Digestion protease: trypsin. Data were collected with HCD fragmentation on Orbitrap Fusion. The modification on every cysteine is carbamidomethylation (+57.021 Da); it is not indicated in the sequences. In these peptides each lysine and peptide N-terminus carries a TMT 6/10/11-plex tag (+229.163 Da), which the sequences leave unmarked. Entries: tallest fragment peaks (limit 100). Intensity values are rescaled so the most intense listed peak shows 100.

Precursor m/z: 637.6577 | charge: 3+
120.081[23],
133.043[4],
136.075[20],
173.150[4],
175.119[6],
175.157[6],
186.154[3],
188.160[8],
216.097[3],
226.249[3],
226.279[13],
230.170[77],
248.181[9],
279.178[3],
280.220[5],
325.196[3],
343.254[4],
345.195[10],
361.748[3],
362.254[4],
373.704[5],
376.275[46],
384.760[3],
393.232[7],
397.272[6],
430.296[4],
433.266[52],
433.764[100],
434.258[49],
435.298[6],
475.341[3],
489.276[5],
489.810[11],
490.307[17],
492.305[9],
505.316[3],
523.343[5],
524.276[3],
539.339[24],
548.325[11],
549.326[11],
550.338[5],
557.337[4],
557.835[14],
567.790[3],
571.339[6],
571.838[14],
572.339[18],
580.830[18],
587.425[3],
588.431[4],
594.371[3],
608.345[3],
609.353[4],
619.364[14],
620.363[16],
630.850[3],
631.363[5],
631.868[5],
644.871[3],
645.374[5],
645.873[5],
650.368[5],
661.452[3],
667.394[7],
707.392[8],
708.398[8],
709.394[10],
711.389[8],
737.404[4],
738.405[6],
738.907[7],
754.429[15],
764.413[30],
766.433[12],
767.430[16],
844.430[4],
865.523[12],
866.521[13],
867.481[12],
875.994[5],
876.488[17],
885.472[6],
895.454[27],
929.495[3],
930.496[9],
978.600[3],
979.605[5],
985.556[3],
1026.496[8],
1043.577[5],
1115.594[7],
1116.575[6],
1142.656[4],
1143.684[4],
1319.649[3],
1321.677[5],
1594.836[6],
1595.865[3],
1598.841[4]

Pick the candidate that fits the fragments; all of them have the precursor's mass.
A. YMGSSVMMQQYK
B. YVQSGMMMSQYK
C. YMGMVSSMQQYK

YVQSGMMMSQYK (B).

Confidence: 0.99
Peak assignments:
mz,ion
376.275,y1+
539.339,y2+
667.394,y3+
754.429,y4+
885.472,y5+
393.232,b1+
492.305,b2+
620.363,b3+
707.392,b4+
764.413,b5+
895.454,b6+
1026.496,b7+
650.368,y3-NH3+
737.404,y4-NH3+
136.075,immonium Y
230.170,cleaved tag